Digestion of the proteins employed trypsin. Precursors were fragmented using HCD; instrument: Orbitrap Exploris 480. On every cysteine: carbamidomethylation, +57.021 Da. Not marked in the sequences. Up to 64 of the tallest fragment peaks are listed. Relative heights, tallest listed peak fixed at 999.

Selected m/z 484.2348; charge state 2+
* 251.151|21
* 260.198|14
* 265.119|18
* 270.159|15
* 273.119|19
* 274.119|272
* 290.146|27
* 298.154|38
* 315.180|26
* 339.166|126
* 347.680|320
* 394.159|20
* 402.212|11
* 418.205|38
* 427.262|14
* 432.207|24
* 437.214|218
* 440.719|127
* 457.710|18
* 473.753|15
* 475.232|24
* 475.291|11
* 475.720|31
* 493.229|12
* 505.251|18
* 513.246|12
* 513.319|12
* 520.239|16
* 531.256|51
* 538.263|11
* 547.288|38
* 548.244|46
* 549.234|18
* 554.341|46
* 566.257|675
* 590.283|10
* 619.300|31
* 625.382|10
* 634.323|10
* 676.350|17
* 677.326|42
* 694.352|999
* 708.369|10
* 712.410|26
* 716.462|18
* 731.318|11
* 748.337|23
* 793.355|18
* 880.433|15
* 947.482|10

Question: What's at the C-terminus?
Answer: R (arginine).

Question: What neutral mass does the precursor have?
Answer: By the relation M = (m/z − 1.00728) × 2, M is 966.455 Da.

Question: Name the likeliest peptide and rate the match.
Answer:
1) SWKEFDR	99%

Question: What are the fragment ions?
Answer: 290.146 (y2) | 437.214 (y3) | 566.257 (y4) | 694.352 (y5) | 347.680 (y5++) | 880.433 (y6) | 440.719 (y6++) | 274.119 (b2) | 402.212 (b3) | 531.256 (b4) | 793.355 (b6) | 273.119 (y2-NH3) | 548.244 (y4-H2O) | 549.234 (y4-NH3) | 677.326 (y5-NH3) | 339.166 (y5-NH3++) | 432.207 (y6-NH3++) | 513.246 (b4-H2O) | 475.232 (prec-H2O++) | 475.720 (prec-NH3++) | 315.180 (int WK) | 520.239 (int KEFD)

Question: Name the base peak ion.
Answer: m/z 694.352: y5, the last 5 residues (KEFDR), charge 1+.

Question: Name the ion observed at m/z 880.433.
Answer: The ion y6 gives the peak at m/z 880.433; it corresponds to the last 6 residues (WKEFDR), charge 1+.

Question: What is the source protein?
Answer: Phosphoribosyl transferase domain protein (MXAN_1075, Q1DDD8), residues 86 to 92.

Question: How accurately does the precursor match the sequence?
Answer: The m/z should be 484.2352 in theory, so the error is -0.9 ppm.